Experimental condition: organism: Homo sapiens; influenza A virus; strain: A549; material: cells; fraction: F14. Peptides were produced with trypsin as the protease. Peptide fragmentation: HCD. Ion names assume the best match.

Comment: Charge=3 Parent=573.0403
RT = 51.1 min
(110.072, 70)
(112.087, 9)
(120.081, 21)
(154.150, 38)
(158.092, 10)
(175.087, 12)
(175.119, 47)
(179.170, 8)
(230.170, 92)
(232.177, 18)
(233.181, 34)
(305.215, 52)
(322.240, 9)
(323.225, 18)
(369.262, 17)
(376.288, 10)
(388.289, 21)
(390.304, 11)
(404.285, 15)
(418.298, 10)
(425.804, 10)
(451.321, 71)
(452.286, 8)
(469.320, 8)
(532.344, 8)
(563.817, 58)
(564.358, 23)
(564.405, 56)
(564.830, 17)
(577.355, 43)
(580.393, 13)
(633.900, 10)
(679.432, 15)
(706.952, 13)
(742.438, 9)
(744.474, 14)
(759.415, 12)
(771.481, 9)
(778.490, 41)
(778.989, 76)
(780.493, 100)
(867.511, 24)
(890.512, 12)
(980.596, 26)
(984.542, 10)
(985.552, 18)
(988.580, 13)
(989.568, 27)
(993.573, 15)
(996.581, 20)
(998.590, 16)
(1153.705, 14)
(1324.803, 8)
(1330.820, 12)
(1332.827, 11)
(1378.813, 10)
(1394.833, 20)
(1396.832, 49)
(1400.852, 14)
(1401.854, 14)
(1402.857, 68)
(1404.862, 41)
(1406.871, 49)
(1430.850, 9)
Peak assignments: 451.321 y1 +K[+304.2071], 564.405 y2 +L, 679.432 y3 +D, 867.511 y5 +ST, 980.596 y6 +L, 369.262 b1^2 +[+304.2071]-K[+304.2071], 425.804 b2^2 +L, 469.320 b3^2 +S, 1153.705 b5 +TD, 577.355 b5^2, 633.900 b6^2 +L, 305.215 intact tag
Rank 1: [+304.2071]-K[+304.2071]LSTDLK[+304.2071], 0.99
PTMs: a TMTpro tag on the N-terminus, a TMTpro tag on K1 and a TMTpro tag on K7
Monoisotopic mass: 1716.0967 Da
Precursor mass error: +1.4 ppm
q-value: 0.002
Species: Homo sapiens
Precursor neutral mass: 1716.099 Da
Residues whose order the peaks leave open: none